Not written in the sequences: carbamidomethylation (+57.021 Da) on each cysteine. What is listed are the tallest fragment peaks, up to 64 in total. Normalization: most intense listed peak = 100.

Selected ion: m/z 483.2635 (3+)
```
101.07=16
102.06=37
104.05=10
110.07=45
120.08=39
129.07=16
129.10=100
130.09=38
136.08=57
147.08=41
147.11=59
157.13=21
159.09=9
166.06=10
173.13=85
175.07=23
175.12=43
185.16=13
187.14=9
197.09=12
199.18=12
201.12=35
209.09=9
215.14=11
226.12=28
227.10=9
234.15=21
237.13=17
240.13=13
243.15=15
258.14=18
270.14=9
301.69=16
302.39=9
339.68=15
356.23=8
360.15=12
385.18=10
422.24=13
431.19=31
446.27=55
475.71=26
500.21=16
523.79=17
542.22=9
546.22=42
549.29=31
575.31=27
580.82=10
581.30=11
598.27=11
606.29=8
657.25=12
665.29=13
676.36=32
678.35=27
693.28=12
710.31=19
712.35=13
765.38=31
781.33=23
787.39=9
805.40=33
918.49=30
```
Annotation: 175.12 -> y1 +R; 446.27 -> y4 +GTL; 575.31 -> y5 +E; 676.36 -> y6 +T; 805.40 -> y7 +E; 918.49 -> y8 +L; 523.79 -> y9++ +K; 175.07 -> b2 +SS; 787.39 -> y7-H2O; 270.14 -> b3-H2O; 147.08 -> a2; 356.23 -> internal-LNK; 102.06 -> imm(E)
Match: SSLNKLETEGTLR (99%)
Formula: C60H106N18O23
Precursor error: +0.6 ppm
Matched intensity: 24%
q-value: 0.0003
Species: Mus musculus

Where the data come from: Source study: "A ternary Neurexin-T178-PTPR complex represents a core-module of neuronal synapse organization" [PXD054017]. The study's record names Mus musculus and Rattus norvegicus. Sample details: material: brain membrane fraction; treatment: none (input membranes); method: Q Exactive HF-X, HCD top25. Proteolysis: trypsin. Ion dissociation was performed by HCD.